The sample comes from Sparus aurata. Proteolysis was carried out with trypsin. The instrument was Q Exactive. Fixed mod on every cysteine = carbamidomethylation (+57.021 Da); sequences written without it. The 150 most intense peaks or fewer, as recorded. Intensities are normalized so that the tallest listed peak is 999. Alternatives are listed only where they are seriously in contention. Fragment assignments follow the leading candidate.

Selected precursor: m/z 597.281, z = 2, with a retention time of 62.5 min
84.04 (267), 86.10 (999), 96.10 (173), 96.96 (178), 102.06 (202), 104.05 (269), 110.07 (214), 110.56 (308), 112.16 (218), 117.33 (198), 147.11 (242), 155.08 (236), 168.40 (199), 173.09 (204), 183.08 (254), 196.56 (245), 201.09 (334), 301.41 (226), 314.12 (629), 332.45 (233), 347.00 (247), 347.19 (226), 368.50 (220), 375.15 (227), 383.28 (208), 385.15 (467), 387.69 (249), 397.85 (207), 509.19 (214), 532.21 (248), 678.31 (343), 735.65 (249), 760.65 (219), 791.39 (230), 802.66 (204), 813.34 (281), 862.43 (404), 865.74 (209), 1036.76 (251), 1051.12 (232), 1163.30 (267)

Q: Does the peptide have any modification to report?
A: No reportable modification.

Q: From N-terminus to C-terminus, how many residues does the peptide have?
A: Peptide length = 11 residues.

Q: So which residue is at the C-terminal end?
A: Lysine, K.

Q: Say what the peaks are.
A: y1 at 147.11, y3 at 347.19, y6 at 678.31, y7 at 791.39, y8 at 862.43, b2 at 201.09, y7-17^2 at 387.69, b2-18 at 183.08, b3-18 at 314.12, b4-18 at 385.15, a1 at 102.06, a2 at 173.09, E-18 immonium at 84.04, L/I immonium at 86.10, M immonium at 104.05

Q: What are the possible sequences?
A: EAMALMAEAEK
Probability correct: 99%

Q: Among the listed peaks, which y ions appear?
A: y1, y3, y6, y7 and y8.

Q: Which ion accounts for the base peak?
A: Peak m/z 86.10 -> L/I immonium: the immonium ion of leucine or isoleucine.

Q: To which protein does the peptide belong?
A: N-ethylmaleimide-sensitive factor attachment protein, alpha b (NAPA, A0A671XP81), residues 9 to 19.